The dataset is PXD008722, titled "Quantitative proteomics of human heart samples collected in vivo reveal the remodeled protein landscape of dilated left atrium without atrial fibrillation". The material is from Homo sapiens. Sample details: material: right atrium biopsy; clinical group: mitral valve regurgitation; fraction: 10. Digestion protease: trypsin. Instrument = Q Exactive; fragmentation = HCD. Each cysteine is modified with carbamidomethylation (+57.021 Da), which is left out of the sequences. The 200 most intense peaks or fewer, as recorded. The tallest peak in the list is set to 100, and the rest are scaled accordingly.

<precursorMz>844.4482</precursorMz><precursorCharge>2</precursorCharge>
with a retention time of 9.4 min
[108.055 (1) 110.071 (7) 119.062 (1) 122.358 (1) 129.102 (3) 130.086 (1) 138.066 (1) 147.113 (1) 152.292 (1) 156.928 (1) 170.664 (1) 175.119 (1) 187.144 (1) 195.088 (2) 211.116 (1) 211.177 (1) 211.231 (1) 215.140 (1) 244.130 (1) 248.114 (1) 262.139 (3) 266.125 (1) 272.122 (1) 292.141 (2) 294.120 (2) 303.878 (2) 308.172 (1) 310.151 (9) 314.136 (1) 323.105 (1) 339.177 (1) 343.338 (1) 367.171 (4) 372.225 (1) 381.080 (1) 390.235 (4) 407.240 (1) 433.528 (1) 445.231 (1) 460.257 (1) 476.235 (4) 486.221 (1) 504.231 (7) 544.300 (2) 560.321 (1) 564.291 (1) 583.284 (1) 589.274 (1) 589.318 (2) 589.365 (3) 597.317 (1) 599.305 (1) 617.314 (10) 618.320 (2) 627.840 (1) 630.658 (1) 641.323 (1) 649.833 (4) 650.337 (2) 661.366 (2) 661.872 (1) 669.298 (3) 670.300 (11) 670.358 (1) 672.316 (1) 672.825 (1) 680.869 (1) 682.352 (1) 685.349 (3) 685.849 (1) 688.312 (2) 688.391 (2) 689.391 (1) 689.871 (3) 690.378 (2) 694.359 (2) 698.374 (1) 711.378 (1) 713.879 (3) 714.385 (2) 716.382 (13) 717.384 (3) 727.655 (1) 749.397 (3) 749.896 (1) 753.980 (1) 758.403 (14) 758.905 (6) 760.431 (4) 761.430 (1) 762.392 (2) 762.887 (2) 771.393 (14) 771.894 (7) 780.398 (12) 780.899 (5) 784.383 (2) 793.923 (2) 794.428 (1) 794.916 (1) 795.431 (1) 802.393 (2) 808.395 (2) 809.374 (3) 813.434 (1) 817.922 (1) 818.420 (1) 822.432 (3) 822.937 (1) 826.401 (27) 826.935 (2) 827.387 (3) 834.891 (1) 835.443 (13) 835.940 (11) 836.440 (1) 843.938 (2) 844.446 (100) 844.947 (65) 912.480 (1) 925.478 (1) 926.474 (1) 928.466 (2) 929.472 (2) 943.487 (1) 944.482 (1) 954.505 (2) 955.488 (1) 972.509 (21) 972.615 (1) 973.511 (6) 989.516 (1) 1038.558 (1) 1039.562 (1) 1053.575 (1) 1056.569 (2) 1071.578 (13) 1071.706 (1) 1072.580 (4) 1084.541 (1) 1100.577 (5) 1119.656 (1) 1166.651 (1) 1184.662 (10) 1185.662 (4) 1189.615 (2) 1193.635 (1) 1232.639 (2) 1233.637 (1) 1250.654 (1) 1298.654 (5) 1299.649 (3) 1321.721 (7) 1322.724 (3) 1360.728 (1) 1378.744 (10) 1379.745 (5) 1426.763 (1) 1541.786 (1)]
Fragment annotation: 147.113 (y1); 262.139 (y2); 390.235 (y3); 760.431 (y6); 972.509 (y8); 1071.578 (y9); 1184.662 (y10); 1321.721 (y11); 661.366 (y11(2+)); 1378.744 (y12); 689.871 (y12(2+)); 758.403 (y13(2+)); 793.923 (y14(2+)); 310.151 (b3); 367.171 (b4); 504.231 (b5); 617.314 (b6); 716.382 (b7); 813.434 (b8); 928.466 (b9); 1298.654 (b12); 649.833 (b12(2+)); 1426.763 (b13); 713.879 (b13(2+)); 1541.786 (b14); 771.393 (b14(2+)); 129.102 (y1-18); 130.086 (y1-17); 244.130 (y2-18); 372.225 (y3-18); 954.505 (y8-18); 955.488 (y8-17); 1053.575 (y9-18); 1166.651 (y10-18); 1360.728 (y12-18); 680.869 (y12-18(2+)); 749.397 (y13-18(2+)); 292.141 (b3-18); 486.221 (b5-18); 599.305 (b6-18); 698.374 (b7-18); 795.431 (b8-18); 641.323 (b12-17(2+)); 762.392 (b14-18(2+)); 762.887 (b14-17(2+)); 339.177 (a4); 476.235 (a5); 589.318 (a6); 688.391 (a7); 835.443 (precursor-18(2+)); 844.446 (precursor(2+)); 195.088 (internal HG); 266.125 (internal AHG); 308.172 (internal GHL); 407.240 (internal GHLV); 445.231 (internal HGHL); 583.284 (internal PDRVD); 711.378 (internal PDRVDK); 110.071 (imm(H)); 618.320 (b6+i); 650.337 (b12(2+)+i); 661.872 (y11(2+)+i); 689.391 (a7+i); 690.378 (y12(2+)+i); 714.385 (b13(2+)+i); 717.384 (b7+i); 749.896 (y13-18(2+)+i); 758.905 (y13(2+)+i); 761.430 (y6+i); 771.894 (b14(2+)+i); 794.428 (y14(2+)+i); 835.940 (precursor-18(2+)+i); 836.440 (precursor-18(2+)+2i); 844.947 (precursor(2+)+i); 929.472 (b9+i); 973.511 (y8+i); 1072.580 (y9+i); 1185.662 (y10+i); 1299.649 (b12+i); 1322.724 (y11+i); 1379.745 (y12+i)
Rank 1: TAHGHLVPDRVDKDK
P(correct): 99%
Modifications: none; Chemical formula: C72H118N24O23; Matched intensity: 77%; Backbone bonds with an ion: 12 of 14; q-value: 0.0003; Source protein: Ryanodine receptor 2 (RYR2, Q92736); Residues whose order the peaks leave open: R10-D12